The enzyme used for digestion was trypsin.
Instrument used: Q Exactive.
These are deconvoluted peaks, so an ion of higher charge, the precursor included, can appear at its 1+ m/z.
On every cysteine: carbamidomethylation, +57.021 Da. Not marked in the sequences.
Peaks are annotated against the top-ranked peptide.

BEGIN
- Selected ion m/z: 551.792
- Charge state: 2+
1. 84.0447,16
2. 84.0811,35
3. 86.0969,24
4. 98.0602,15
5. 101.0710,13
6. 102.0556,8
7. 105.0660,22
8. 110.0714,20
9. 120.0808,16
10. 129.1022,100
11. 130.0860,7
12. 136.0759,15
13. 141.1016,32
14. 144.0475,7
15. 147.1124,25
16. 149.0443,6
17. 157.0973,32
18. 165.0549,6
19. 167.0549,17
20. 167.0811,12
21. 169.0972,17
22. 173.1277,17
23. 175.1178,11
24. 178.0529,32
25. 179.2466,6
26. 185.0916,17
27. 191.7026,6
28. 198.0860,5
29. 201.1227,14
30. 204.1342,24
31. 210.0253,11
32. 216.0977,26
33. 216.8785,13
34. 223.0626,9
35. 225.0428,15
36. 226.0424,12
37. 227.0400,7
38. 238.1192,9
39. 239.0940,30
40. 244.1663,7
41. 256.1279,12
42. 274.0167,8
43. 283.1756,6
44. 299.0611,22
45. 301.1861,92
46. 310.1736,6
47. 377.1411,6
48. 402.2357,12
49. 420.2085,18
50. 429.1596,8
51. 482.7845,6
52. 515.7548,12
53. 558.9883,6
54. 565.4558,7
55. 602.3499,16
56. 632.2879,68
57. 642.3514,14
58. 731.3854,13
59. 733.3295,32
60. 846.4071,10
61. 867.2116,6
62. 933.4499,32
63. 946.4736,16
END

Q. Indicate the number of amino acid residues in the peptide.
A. Residues: 11.

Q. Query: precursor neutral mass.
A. 1101.569 Da, from (m/z − 1.00728) × 2.

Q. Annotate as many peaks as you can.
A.
147.1124 y1 +K
204.1342 y2 +G
301.1861 y3 +P
402.2357 y4 +T
602.3499 y6 +SL
731.3854 y7 +E
946.4736 y9 +SQ
157.0973 b2 +GV
130.0860 y1-NH3
283.1756 y3-H2O
129.1022 a2
238.1192 internal TPG-H2O
256.1279 internal TPG
84.0447 E-H2O immonium
84.0811 K-NH3 immonium
86.0969 L/I immonium
101.0710 Q immonium
102.0556 E immonium

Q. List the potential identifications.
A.
1. GVSQESLTPGK, 99%

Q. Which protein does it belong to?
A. Nexilin (C5H4P9), residues 138 to 148.

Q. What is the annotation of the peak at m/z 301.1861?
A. That peak, m/z 301.1861, is y3: the last 3 residues (PGK), charge 1+.

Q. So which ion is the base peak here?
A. m/z 129.1022 represents a2, namely the first 2 residues (GV), charge 1+, minus CO.

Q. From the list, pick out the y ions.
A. y1, y2, y3, y4, y6, y7 and y9.